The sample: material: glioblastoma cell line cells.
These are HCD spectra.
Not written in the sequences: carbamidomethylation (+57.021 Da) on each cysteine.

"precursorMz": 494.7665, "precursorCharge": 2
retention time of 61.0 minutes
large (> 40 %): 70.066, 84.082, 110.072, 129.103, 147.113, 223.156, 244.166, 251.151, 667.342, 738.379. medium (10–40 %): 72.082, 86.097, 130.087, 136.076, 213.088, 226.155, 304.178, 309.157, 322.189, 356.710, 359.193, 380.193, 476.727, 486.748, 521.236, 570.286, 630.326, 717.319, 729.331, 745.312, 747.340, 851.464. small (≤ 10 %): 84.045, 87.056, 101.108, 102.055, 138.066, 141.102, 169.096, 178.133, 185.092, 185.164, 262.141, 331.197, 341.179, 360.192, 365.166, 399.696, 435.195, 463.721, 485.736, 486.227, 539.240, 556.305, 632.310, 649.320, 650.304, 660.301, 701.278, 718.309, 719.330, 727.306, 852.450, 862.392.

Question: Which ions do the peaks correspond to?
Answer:
mz,ion
110.072,H immonium
251.151,b2
70.066,P immonium
223.156,a2
129.103,y1-H2O
667.342,y6
738.379,y7
84.082,K-NH3 immonium
147.113,y1
304.178,b3-H2O
359.193,y3
86.097,L/I immonium
322.189,b3
309.157,int PPN
130.087,y1-NH3
213.088,int PD
521.236,int PPNPD
570.286,y5
380.193,int APPN
851.464,y8
262.141,y2
185.092,int PD-CO
101.108,K immonium
141.102,int AP-CO
169.096,int AP
341.179,y3-H2O
87.056,N immonium

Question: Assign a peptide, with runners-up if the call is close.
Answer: HLAPPNPDK [99%]

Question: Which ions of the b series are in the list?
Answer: b2 and b3.

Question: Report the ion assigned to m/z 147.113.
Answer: What appears at m/z 147.113 is y1, namely the last residue (K), charge 1+.

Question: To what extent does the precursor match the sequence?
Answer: Using the theoretical m/z of 494.7642, one obtains an error of +4.7 ppm.

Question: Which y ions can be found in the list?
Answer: y1, y2, y3, y5, y6, y7 and y8.